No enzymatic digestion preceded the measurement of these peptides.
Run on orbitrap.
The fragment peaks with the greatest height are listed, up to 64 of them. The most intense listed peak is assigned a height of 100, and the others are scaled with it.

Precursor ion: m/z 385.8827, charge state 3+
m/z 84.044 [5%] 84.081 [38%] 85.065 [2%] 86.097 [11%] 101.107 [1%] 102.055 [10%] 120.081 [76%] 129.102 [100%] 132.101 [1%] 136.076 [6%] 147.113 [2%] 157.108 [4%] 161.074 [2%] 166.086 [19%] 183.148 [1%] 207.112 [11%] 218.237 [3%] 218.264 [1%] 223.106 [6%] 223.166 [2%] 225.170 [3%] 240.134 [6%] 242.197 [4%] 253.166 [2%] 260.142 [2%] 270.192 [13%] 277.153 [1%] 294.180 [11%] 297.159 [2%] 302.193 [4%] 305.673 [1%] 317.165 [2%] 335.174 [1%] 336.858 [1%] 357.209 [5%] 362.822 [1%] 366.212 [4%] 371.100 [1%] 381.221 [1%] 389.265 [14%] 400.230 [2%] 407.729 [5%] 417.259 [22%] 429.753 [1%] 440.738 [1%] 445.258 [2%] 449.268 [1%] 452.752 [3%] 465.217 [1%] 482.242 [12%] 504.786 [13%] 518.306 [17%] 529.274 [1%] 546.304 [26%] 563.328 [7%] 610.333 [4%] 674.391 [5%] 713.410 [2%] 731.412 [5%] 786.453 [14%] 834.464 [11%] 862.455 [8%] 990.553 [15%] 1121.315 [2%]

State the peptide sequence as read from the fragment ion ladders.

Precursor: m/z 385.8827; charge: 3+; neutral mass: 1154.626 Da.

With water plus a proton (19.018) as the starting point, the y ladder from the C-terminus reads:
y1 166.086: +147.068 = F
y2 294.180: +128.094 = K
y4 482.242: +188.062 = a gap, perhaps G + M, or S + T
y5 610.333: +128.091 = K
What is left from the last y ion to MH+: 545.30 = an unassigned stretch

From the N-terminus, the b series, with one proton (1.007) as its origin:
b2 270.192: +269.185 = a gap, perhaps L/I + R
b3 417.259: +147.067 = F
b4 546.304: +129.045 = E
b5 674.391: +128.087 = K
b6 731.412: +57.021 = G
b7 862.455: +131.043 = M
b8 990.553: +128.098 = K
Subtract the last b ion from the whole peptide (MH+, less water): 147.07 = F

The steps fix (269.185 Da)FEKGMKF, where a mass stands for residues that they leave open.

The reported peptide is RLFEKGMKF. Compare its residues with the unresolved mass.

269.185 = RL (calculated 269.185)
Whole peptide: calculated 1154.627 Da, measured 1154.626.

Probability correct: 0.99
Peaks accounted for:
120.081	F immonium
84.081	K-NH3 immonium
546.304	b4
417.259	b3
166.086	y1
518.306	a4
990.553	b8
389.265	a3
270.192	b2
482.242	y4
86.097	L/I immonium
294.180	y2
834.464	a7
102.055	E immonium
862.455	b7
674.391	b5
357.209	b6-H2O(2+)
84.044	E-H2O immonium
731.412	b6
610.333	y5
366.212	b6(2+)
242.197	a2
317.165	KGM internal
297.159	y5-NH3(2+)
400.230	b3-NH3
445.258	KGMK internal
253.166	b2-NH3
260.142	MK internal
713.410	b6-H2O
529.274	b4-NH3
101.107	K immonium
465.217	y4-NH3
305.673	y5(2+)
277.153	y2-NH3